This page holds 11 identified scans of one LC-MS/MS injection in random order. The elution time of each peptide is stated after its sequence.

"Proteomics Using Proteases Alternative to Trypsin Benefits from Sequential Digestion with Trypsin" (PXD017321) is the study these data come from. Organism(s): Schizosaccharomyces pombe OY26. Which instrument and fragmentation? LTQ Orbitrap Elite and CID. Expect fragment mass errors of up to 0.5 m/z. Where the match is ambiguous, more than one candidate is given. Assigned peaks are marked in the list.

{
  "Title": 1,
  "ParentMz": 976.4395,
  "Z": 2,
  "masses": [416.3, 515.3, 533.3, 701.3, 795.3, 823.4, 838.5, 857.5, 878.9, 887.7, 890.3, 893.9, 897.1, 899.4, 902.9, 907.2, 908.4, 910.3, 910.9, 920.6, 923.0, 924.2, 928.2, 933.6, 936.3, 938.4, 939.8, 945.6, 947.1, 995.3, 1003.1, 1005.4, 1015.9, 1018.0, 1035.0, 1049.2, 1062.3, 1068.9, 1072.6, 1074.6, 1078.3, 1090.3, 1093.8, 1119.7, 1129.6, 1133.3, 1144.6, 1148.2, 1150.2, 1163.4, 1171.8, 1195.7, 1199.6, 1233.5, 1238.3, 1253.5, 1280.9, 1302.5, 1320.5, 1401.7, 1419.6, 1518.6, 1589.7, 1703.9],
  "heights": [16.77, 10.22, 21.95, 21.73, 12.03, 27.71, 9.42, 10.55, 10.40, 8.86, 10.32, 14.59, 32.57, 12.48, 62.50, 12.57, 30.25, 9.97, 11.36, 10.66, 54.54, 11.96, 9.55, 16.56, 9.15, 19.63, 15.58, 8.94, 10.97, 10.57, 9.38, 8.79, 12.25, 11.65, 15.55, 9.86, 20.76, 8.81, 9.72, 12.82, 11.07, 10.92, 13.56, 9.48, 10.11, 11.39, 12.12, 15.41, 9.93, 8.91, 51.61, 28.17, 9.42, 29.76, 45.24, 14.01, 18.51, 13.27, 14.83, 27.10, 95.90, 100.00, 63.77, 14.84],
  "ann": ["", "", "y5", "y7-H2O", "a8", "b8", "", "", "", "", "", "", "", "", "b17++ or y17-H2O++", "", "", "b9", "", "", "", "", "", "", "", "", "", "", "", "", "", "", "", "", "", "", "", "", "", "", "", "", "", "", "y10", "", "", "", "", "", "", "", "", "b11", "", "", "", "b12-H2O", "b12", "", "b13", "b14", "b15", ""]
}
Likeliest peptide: [Acetyl]-SGETVHGISC[Carbamidomethyl]YSVVANTE
Reliability: 0.99
RT: 93.1 min

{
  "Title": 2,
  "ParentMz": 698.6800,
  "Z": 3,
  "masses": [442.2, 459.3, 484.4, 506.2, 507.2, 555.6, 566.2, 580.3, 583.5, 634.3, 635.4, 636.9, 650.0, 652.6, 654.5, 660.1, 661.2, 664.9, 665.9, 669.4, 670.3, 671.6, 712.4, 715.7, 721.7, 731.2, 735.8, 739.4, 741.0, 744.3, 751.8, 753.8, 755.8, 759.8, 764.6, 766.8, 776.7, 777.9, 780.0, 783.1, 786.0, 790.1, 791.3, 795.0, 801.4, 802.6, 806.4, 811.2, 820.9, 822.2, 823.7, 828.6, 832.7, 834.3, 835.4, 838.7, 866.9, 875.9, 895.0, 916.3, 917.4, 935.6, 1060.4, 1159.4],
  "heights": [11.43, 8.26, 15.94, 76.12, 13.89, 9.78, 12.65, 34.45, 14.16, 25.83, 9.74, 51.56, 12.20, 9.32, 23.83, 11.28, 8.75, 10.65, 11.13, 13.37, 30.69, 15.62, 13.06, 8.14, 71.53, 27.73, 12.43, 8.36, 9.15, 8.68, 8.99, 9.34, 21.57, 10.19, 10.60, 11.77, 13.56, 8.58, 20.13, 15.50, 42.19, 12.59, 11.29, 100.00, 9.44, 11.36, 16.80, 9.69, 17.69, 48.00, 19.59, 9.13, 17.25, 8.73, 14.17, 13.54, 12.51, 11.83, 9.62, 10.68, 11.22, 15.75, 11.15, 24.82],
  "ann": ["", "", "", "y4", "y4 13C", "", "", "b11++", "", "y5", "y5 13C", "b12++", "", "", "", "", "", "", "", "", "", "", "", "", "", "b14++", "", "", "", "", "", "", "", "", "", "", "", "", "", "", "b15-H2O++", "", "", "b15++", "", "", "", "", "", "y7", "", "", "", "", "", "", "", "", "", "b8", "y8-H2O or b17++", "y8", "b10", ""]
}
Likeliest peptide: DPIFERSASGVLTSQPM[Oxidation]SR
Reliability: 0.99
RT: 76.1 min

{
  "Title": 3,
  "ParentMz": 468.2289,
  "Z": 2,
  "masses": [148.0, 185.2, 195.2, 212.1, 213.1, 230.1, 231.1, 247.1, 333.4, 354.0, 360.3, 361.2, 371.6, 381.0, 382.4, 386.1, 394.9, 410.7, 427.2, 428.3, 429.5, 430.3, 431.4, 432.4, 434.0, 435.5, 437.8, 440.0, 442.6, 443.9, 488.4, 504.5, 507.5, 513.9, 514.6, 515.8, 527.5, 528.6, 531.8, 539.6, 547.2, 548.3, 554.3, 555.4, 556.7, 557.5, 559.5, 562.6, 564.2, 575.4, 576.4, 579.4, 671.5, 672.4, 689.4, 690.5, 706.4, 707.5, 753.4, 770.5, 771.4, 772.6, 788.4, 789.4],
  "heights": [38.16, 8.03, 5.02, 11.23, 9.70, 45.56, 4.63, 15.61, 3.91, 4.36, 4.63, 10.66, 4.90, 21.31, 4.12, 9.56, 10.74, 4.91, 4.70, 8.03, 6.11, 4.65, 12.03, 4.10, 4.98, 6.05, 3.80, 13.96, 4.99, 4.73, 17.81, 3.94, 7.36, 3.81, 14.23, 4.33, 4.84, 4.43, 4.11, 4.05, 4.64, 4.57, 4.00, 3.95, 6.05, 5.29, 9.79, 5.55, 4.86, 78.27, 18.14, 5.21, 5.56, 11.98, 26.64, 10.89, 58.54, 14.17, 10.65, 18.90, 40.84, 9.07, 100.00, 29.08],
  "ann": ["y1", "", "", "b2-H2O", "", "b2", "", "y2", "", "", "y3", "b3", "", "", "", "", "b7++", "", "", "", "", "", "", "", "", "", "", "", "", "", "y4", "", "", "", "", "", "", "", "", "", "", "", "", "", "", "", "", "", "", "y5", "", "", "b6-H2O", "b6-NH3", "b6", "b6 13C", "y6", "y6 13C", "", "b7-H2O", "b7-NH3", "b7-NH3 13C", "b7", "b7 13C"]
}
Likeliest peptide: DNMSKLVE
Reliability: 0.99
RT: 59.6 min

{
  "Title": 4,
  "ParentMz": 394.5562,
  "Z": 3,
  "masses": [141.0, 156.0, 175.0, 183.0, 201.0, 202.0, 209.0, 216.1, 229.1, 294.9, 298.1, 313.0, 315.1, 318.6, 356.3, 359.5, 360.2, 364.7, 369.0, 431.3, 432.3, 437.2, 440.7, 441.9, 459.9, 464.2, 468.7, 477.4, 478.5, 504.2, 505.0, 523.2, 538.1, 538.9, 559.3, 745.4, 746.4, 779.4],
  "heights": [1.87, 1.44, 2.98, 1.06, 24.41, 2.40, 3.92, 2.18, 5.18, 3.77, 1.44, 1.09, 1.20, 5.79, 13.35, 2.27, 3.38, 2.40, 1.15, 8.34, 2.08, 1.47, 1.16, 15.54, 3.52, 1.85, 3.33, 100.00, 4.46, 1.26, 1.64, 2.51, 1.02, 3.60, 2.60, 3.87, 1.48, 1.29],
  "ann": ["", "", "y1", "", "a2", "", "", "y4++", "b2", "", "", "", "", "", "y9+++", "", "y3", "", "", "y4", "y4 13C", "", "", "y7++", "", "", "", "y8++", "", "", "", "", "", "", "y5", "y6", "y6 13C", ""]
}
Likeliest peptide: DIAHWKAGKR
Reliability: 0.99
RT: 34.0 min

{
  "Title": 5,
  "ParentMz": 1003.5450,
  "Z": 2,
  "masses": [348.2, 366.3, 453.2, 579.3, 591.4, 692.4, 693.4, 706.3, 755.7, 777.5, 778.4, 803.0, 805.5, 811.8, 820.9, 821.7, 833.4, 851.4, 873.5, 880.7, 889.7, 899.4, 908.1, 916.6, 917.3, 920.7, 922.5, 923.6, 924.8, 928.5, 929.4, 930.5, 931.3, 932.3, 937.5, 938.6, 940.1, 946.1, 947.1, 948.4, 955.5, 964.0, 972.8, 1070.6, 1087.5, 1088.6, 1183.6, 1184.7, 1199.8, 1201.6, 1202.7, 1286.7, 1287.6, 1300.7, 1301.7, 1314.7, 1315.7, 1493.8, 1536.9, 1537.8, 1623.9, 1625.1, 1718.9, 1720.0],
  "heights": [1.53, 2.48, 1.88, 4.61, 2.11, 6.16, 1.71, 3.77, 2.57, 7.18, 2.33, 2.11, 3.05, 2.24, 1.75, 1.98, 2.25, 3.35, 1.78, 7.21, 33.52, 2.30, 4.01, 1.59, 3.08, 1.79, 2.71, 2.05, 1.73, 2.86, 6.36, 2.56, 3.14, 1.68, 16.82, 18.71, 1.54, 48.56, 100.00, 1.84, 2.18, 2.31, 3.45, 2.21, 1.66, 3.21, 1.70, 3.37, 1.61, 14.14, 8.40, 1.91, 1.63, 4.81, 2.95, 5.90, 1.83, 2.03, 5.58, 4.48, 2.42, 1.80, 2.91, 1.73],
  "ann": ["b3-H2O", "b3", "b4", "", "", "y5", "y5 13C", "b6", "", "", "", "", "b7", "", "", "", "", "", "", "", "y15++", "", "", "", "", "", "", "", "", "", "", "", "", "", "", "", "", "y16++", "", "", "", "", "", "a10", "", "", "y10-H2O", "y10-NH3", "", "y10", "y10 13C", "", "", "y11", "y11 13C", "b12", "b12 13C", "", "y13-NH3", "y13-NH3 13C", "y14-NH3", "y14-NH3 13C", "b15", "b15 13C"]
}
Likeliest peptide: DIHSPRVPPVSEFKERI
Reliability: 0.99
RT: 67.5 min

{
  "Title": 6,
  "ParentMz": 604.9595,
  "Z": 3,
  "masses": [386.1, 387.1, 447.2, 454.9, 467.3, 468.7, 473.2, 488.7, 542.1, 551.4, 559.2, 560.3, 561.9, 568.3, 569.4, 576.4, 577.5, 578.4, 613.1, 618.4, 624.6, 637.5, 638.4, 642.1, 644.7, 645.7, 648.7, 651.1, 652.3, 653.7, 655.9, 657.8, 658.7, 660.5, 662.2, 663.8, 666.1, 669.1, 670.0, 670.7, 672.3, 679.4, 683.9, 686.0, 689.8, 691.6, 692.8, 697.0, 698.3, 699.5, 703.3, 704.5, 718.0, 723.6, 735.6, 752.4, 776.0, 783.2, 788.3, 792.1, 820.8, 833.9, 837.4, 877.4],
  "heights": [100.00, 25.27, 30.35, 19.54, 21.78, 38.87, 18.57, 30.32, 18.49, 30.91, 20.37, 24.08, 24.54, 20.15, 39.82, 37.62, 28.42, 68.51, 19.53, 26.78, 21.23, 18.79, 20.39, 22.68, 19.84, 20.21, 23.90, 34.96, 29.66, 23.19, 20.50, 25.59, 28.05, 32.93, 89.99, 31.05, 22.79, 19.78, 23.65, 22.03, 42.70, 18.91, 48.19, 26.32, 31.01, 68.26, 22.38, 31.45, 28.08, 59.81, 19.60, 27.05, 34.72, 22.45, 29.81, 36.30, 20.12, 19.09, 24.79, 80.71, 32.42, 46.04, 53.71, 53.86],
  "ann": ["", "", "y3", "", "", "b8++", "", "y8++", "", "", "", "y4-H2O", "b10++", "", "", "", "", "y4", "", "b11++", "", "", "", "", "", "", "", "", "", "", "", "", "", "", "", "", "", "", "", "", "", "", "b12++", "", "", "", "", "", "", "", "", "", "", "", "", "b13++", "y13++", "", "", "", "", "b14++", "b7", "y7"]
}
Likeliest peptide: DFEKAFVVGEIMHYQ
Reliability: 0.99
RT: 103.6 min

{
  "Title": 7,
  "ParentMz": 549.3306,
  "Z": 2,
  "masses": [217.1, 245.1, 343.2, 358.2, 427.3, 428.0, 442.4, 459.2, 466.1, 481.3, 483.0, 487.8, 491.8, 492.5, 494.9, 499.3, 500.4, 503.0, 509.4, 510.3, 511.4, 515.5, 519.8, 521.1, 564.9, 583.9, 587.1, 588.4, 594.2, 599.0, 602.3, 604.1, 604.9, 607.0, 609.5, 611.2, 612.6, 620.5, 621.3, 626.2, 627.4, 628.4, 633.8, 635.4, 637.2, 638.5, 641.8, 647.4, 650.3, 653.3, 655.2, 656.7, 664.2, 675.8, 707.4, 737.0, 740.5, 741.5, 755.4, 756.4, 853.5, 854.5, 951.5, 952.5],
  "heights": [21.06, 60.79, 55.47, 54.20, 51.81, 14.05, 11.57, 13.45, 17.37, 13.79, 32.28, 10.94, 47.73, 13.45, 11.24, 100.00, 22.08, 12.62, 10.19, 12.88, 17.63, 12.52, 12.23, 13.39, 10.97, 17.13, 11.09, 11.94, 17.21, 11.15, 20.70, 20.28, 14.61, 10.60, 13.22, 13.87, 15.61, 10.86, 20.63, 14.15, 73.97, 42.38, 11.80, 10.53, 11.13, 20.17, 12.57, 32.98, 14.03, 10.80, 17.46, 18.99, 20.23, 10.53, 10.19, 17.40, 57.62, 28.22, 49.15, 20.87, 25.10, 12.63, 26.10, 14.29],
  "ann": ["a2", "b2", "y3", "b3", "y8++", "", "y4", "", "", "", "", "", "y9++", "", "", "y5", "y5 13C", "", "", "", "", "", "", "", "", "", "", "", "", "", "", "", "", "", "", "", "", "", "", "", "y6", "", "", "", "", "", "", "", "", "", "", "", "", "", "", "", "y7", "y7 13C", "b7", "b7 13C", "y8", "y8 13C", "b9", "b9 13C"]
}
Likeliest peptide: DELLKGVPVK
Reliability: 0.99
RT: 64.4 min

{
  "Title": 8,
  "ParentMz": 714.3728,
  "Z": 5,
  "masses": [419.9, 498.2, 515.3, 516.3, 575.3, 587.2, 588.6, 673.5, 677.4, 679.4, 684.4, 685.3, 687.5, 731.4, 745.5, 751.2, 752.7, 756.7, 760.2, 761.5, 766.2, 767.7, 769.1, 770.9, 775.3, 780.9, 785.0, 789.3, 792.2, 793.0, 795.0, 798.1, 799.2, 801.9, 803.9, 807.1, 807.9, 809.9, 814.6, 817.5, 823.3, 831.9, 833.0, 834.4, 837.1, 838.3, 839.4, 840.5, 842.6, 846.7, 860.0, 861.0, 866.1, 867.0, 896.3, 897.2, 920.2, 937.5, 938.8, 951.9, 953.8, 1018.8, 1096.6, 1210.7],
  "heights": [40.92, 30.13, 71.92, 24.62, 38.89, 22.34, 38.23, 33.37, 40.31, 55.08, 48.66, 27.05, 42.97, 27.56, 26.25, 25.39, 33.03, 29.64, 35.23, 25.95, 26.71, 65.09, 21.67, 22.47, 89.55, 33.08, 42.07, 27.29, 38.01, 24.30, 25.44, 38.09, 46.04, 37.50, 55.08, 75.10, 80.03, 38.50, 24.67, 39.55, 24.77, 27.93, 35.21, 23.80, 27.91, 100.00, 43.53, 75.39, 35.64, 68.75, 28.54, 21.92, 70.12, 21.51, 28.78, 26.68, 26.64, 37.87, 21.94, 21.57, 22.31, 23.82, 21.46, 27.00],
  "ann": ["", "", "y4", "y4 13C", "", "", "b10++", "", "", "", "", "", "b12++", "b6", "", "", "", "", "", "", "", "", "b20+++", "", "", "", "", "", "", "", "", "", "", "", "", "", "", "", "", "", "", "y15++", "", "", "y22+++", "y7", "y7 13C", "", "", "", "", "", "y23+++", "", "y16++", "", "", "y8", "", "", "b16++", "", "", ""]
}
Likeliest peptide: DAFIRKEISDVVKFQEEVGLDVLVHGEPERN
Reliability: 0.99
RT: 114.3 min

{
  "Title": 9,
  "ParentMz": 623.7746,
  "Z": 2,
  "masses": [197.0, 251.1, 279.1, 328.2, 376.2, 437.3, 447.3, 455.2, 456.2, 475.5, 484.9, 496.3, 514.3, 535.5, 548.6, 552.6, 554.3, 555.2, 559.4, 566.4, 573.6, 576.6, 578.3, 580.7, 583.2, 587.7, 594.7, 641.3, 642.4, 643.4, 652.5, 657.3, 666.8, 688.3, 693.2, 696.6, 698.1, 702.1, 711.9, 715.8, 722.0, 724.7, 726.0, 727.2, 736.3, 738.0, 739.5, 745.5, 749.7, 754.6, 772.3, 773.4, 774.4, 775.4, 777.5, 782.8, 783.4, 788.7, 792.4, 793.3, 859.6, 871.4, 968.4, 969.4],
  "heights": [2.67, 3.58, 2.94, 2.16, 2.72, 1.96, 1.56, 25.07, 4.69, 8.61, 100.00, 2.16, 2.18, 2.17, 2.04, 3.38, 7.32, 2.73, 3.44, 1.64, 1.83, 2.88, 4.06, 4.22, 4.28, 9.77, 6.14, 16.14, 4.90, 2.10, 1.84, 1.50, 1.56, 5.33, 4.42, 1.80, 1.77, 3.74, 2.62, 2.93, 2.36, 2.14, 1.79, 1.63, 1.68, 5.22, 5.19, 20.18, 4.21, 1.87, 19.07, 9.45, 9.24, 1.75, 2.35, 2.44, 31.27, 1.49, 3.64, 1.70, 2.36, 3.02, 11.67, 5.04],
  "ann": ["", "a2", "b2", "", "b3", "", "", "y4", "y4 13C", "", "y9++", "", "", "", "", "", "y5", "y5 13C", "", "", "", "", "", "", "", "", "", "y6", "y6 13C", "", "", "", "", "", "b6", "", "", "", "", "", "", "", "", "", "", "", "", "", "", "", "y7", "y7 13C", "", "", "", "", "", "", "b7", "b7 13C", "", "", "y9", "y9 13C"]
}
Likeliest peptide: DYPVMSVPSDH
Reliability: 0.99
RT: 80.5 min

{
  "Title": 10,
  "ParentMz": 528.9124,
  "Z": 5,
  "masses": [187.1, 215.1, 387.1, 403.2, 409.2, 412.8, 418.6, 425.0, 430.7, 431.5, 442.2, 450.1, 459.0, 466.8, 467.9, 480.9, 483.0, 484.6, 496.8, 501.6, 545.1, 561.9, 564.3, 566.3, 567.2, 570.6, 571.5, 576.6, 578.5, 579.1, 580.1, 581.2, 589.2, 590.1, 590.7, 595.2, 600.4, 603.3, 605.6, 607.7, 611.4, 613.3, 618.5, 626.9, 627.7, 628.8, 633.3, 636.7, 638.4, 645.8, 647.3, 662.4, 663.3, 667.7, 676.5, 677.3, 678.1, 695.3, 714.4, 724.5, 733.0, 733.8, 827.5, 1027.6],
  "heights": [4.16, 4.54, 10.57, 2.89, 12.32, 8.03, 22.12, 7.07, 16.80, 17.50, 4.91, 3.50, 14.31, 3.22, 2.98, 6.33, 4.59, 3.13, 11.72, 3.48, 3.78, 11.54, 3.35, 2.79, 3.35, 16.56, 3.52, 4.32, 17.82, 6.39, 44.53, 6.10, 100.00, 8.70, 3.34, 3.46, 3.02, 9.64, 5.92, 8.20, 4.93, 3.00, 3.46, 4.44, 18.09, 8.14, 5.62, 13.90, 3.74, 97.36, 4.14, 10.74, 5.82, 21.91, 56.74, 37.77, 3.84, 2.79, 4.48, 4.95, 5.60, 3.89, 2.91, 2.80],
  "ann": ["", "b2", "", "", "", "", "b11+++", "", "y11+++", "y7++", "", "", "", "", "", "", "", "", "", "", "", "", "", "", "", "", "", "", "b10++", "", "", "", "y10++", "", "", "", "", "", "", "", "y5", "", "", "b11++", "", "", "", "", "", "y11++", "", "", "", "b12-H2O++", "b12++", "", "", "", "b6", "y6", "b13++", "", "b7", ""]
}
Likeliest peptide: DVEKLELKSIPVLESVHLHTKLI
Reliability: 0.99
RT: 93.1 min

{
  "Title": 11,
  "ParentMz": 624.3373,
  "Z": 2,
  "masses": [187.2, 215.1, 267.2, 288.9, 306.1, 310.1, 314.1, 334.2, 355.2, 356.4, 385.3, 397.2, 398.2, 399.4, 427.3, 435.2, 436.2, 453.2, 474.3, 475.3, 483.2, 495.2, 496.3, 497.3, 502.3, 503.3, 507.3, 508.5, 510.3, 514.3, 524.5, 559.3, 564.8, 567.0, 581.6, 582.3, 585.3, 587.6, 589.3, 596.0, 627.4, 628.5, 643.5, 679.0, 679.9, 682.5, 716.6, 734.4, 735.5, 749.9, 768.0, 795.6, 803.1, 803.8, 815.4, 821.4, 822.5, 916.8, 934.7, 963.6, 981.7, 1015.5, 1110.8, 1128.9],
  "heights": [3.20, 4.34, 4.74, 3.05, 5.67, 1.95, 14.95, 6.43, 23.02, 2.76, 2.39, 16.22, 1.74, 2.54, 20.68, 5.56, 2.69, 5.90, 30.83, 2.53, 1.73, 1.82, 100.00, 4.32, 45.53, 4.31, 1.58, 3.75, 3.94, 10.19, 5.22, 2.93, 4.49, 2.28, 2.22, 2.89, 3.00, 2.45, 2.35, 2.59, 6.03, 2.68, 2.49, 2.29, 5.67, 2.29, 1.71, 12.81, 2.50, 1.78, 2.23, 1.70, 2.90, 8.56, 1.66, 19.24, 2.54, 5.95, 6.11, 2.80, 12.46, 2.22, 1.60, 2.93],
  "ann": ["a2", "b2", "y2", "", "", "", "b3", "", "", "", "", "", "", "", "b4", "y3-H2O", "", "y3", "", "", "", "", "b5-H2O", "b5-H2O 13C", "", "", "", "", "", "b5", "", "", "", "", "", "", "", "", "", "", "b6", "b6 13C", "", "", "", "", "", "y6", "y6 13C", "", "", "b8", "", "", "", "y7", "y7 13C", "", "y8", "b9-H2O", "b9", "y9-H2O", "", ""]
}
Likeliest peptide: DVVISIPAWFT
Reliability: 0.99
RT: 134.1 min